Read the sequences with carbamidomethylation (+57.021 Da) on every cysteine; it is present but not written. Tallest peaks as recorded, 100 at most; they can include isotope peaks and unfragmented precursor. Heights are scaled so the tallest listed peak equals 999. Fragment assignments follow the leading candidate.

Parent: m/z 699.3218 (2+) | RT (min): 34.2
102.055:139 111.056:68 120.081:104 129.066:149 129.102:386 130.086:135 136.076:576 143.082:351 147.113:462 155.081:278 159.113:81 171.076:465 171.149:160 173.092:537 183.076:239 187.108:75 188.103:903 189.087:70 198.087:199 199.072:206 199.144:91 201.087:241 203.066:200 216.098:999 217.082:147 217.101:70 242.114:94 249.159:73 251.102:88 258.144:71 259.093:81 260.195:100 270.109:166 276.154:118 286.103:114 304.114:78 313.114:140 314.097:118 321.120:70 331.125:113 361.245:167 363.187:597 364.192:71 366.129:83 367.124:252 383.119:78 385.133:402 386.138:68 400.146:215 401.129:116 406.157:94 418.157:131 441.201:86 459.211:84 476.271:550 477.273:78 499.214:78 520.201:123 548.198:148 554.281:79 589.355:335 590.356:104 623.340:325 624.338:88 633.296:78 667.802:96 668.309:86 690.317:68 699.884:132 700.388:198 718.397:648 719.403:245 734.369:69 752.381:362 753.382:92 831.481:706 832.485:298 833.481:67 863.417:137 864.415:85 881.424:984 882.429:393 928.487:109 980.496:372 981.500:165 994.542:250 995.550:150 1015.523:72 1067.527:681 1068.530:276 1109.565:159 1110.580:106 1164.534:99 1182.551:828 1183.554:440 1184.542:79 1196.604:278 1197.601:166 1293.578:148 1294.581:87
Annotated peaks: 102.055 imm E, 120.081 imm F, 129.102 y1-H2O, 130.086 y1-NH3, 147.113 y1, 159.113 SV-CO internal, 187.108 SV internal, 188.103 a2, 189.087 TD-CO internal, 198.087 b2-H2O, 199.072 b2-NH3, 203.066 DS internal, 216.098 b2, 217.082 TD internal, 217.101 b2 isotope, 258.144 y2-H2O, 259.093 EE internal, 276.154 y2, 286.103 TDS-H2O internal, 304.114 TDS internal, 313.114 b3-H2O, 314.097 b3-NH3, 331.125 b3, 363.187 y3, 364.192 y3 isotope, 400.146 b4-H2O, 401.129 b4-NH3, 418.157 b4, 476.271 y4, 477.273 y4 isotope, 499.214 b5-H2O, 623.340 y5, 624.338 y5 isotope, 633.296 y11-H2O^2, 690.317 parent-H2O^2, 734.369 y6-H2O, 752.381 y6, 753.382 y6 isotope, 863.417 y7-H2O, 864.415 y7-H2O isotope, 881.424 y7, 882.429 y7 isotope, 980.496 y8, 981.500 y8 isotope, 1067.527 y9, 1068.530 y9 isotope, 1164.534 y10-H2O, 1182.551 y10, 1183.554 y10 isotope
Best hit: NTDSVEEFLSEK - 0.99
Mods: none; Monoisotopic mass: 1396.6358 Da; Mass error: -4.8 ppm; Intensity explained: 56%; Bonds covered: 10 of 11
Likely interfering peptide: EASDYLELDTIK [z=2] - 201.087 b2, 260.195 y2, 361.245 y3, 589.355 y5, 718.397 y6, 831.481 y7, 994.542 y8, 1109.565 y9, 1196.604 y10

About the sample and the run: Taxon: Homo sapiens. Recorded for this sample: run type: fraction series; strain: Hep3B; material: cells; health: hepatocellular carcinoma; method: Q Exactive, data-dependent LC-MS/MS; fraction: fraction 20. Ion dissociation was performed by HCD.